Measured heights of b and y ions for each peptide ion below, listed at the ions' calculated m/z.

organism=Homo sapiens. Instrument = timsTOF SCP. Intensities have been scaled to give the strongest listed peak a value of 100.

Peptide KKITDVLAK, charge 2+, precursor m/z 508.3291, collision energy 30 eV
545.329 51 y5
586.356 100 b5
646.377 21 y6
759.461 60 y7
798.508 80 b7
887.556 70 y8

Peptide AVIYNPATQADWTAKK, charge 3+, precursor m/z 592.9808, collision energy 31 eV
284.197 49 b3
346.245 32 y3
410.222 42 y7^2+
447.293 38 y4
524.775 31 y9^2+
560.293 51 y10^2+
561.303 35 b5
608.820 83 y11^2+
633.372 100 y5
665.841 57 y12^2+
747.373 79 y13^2+
748.399 41 y6
819.436 30 y7
947.495 14 y8
1029.536 4 b10
1048.542 26 y9
1119.579 27 y10
1216.632 5 y11

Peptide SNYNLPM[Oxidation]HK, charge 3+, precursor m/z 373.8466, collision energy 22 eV
284.172 78 y2
321.176 100 y5^2+
365.146 61 b3
431.207 97 y3
459.729 63 y7^2+
528.260 90 y4
641.344 69 y5
689.325 33 b6
755.387 65 y6
918.450 37 y7

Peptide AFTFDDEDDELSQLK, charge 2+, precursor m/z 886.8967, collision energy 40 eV
260.197 52 y2
320.160 65 b3
388.255 45 y3
467.229 36 b4
475.287 68 y4
582.256 33 b5
588.372 16 y5
697.283 38 b6
717.414 66 y6
826.325 34 b7
832.441 65 y7
947.468 52 y8
1056.379 35 b9
1076.511 32 y9
1191.538 28 y10
1306.564 100 y11
1453.633 48 y12